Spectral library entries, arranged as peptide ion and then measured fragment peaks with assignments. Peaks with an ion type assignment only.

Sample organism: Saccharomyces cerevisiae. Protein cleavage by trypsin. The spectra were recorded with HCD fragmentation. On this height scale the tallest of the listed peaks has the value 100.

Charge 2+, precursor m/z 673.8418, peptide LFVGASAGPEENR
BEGIN PEAKS
120.081(53) <imm F>
175.120(25) <y1>
233.166(71) <a2>
261.160(69) <b2>
644.303(37) <y5>
701.323(72) <y6>
772.362(31) <y7>
859.391(57) <y8>
987.449(100) <y10>
1086.514(51) <y11>
END PEAKS
Confidence in the match: 0.99

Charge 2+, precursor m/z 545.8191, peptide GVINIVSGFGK
BEGIN PEAKS
120.081(100) <imm F>
129.103(24) <a2>
130.087(6) <y1-NH3>
147.114(12) <y1>
157.098(6) <b2>
204.135(6) <y2>
495.256(10) <y5>
594.329(14) <y6>
707.417(5) <y7>
821.452(8) <y8>
END PEAKS
Confidence in the match: 0.99

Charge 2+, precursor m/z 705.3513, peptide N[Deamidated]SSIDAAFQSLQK
BEGIN PEAKS
129.102(15) <y1-H2O>
147.113(18) <y1>
173.129(43) <internal SI-CO>
175.072(12) <a2>
185.057(13) <b2-H2O>
201.124(16) <internal SI>
203.067(14) <b2>
258.147(12) <y2-NH3>
272.089(89) <b3-H2O>
275.174(16) <y2>
290.100(26) <b3>
385.173(13) <b4-H2O>
388.254(13) <y3>
475.290(30) <y4>
586.326(12) <y5-NH3>
603.348(20) <y5>
750.418(50) <y6>
789.352(22) <b8-H2O>
821.454(45) <y7>
892.490(42) <y8>
1007.518(100) <y9>
1120.607(14) <y10>
END PEAKS
Confidence in the match: 0.99

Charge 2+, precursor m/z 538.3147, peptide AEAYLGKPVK
BEGIN PEAKS
102.055(18) <imm E>
129.103(29) <y1-H2O>
130.087(12) <y1-NH3>
136.076(30) <imm Y>
147.113(25) <y1>
169.134(6) <internal PV-CO>
173.093(75) <a2>
186.125(24) <internal GK>
197.130(7) <internal PV>
201.088(100) <b2>
207.114(22) <internal AY-CO>
235.109(14) <internal AY>
246.183(4) <y2>
272.125(45) <b3>
299.209(9) <internal LGK>
325.226(6) <y3-H2O>
343.236(55) <y3>
348.194(5) <internal AYL>
382.246(5) <internal GKPV>
402.756(9) <y7^2>
407.195(10) <a4>
435.188(7) <b4>
438.274(10) <y8^2>
471.331(6) <y4>
493.790(6) <y9-H2O^2>
528.353(51) <y5>
641.437(59) <y6>
804.502(36) <y7>
875.539(49) <y8>
END PEAKS
Confidence in the match: 0.99